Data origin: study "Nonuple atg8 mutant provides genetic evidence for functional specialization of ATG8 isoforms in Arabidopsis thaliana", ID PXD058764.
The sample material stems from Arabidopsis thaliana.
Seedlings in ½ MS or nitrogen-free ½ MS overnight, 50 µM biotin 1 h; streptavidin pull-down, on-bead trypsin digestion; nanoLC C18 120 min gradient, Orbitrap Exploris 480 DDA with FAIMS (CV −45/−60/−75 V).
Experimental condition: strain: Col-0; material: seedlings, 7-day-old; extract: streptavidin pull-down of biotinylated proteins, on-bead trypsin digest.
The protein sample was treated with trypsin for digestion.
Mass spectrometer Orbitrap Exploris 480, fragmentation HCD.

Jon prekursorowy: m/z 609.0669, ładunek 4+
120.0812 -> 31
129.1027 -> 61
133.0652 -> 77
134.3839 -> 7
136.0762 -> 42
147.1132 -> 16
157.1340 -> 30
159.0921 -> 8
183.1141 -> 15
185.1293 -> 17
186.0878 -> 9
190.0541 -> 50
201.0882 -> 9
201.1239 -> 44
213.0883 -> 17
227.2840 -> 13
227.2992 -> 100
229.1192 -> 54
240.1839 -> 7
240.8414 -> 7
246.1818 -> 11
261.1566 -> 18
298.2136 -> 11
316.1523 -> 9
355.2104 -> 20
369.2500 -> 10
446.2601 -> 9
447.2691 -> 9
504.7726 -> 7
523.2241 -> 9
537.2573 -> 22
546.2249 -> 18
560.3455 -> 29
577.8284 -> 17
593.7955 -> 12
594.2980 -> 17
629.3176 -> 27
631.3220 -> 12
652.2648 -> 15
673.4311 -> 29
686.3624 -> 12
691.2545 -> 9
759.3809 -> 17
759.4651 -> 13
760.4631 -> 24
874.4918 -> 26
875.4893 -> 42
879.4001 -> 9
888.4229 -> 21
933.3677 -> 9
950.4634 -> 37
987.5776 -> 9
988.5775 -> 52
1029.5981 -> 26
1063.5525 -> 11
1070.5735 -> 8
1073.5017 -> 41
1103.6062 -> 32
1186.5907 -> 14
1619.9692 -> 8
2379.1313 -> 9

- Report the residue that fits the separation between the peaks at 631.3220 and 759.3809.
  Observed difference: 128.0589. Matching residue: glutamine (Q). Residue mass: 128.0586.

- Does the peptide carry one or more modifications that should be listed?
  No.

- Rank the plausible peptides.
  VKPDFYEALLALGQEQFEHAK
Confidence: firm, 99%

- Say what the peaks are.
  120.0812 Imm-F, 129.1027 y1-H2O, 136.0762 Imm-Y, 147.1132 y1, 201.1239 y2-NH3, 298.2136 ALL internal, 355.2104 y3, 369.2500 ALLA internal, 523.2241 PDFY internal, 537.2573 y9++, 593.7955 y10++, 594.2980 y10++ M+1, 629.3176 y11++, 631.3220 y5, 652.2648 PDFYE internal, 759.3809 y6, 888.4229 y7, 950.4634 b8, 1063.5525 b9, 1073.5017 y9, 1186.5907 y10

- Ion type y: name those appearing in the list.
  y1, y3, y5, y6, y7, y9, y10 and y11.

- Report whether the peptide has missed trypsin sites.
  None.